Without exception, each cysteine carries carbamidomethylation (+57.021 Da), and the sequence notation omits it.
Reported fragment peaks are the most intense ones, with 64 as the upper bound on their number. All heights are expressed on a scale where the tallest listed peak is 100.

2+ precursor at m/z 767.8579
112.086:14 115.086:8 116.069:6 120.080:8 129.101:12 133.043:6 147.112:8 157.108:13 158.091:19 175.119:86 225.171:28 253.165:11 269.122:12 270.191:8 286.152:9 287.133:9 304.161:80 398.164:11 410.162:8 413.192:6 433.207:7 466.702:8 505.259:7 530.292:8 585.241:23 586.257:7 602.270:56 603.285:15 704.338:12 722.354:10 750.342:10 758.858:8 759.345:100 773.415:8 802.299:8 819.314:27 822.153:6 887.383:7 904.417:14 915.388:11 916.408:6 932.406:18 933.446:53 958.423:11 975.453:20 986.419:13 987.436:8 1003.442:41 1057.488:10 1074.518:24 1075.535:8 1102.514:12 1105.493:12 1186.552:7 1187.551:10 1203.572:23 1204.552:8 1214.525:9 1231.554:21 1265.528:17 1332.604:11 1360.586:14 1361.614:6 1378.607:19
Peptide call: RLCGDCGLAVEER (0.99)
PTMs: only the fixed ones
Theoretical neutral mass: 1533.7028 Da
Precursor error: -1.0 ppm
Explained intensity: 76%
Cleavages seen: 11 of 12
Observed mass: 1533.701 Da
Ions assigned: {"112.09": "imm. R-17", "133.04": "imm. C(cam)", "157.11": "y(1)-18", "158.09": "y(1)-17", "175.12": "y(1)", "253.17": "b(2)-17", "270.19": "b(2)", "286.15": "y(2)-18", "287.13": "y(2)-17", "304.16": "y(2)", "410.16": "b(7)^2", "413.19": "b(3)-17", "433.21": "y(3)", "466.70": "b(8)^2", "585.24": "b(5)-17", "602.27": "b(5)", "758.86": "precursor-18^2", "759.35": "precursor-17^2", "773.42": "y(7)", "802.30": "b(7)-17", "819.31": "b(7)", "904.42": "a(8)", "915.39": "b(8)-17", "916.41": "y(8)-17", "932.41": "b(8)", "933.45": "y(8)", "975.45": "a(9)", "986.42": "b(9)-17", "1003.44": "b(9)", "1074.52": "a(10)", "1102.51": "b(10)", "1105.49": "y(10)", "1214.53": "b(11)-17", "1231.55": "b(11)", "1265.53": "y(11)", "1332.60": "a(12)", "1360.59": "b(12)", "1378.61": "y(12)"}

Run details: Sample details: run type: standard. The technique used to fragment the peptides was HCD. The peptides are synthetic standards.